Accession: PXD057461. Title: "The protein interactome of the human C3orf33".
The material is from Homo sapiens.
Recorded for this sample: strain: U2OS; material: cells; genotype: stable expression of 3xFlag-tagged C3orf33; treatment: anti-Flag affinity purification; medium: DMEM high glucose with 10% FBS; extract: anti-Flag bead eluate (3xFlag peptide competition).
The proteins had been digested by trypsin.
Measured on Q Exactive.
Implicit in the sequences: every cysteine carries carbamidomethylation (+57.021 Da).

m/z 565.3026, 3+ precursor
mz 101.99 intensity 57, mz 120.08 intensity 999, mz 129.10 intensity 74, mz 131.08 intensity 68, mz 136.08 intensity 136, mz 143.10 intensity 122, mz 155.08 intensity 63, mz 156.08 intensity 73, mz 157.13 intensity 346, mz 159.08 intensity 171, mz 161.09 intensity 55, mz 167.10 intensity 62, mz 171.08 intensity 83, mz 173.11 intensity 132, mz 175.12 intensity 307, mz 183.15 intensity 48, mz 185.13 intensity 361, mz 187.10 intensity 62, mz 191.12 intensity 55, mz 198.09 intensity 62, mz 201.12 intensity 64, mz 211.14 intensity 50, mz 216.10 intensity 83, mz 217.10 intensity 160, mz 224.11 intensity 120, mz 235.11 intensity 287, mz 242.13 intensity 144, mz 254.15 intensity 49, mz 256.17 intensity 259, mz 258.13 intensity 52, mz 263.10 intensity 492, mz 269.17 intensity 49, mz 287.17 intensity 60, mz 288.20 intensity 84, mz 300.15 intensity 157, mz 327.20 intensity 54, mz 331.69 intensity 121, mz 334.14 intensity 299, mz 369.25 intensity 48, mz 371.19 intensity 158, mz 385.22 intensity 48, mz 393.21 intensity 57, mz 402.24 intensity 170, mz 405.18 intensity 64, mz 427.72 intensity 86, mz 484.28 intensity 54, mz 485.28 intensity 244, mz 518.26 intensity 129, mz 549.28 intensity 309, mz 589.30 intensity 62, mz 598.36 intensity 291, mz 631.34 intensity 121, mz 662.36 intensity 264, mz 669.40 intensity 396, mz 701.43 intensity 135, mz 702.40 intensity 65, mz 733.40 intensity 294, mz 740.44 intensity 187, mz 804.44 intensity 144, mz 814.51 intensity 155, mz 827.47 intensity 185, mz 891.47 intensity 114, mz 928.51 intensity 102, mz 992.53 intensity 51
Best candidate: FDALALATSAALM(+15.99)NIR
Match confidence: very high
Not ruled out: none
Calculated mass: 1692.8869 Da
Precursor mass error: -0.5 ppm
Share of listed intensity explained: 68%
Bonds covered: 12 of 15
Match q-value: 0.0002
Taxon: Homo sapiens
Precursor neutral mass: 1692.886 Da
Order taken from the database: F1-D2, L4-A5, M13-N14
Interpreted peaks:
Imm-F	120.08
internal-AL-CO	157.13
y1	175.12
internal-AL	185.13
a2	235.11
internal-ALA	256.17
b2	263.10
y2	288.20
internal-DAL	300.15
y5 2+	331.69
b3	334.14
internal-ALAL	369.25
internal-DALA	371.19
y3-NH3	385.22
y4-CH4SO	485.28
b5	518.26
y4	549.28
y5-CH4SO	598.36
b6	631.34
y5	662.36
y6-CH4SO	669.40
y6	733.40
y7-CH4SO	740.44
y7	804.44
y8-CH4SO	827.47
y8	891.47
y9	992.53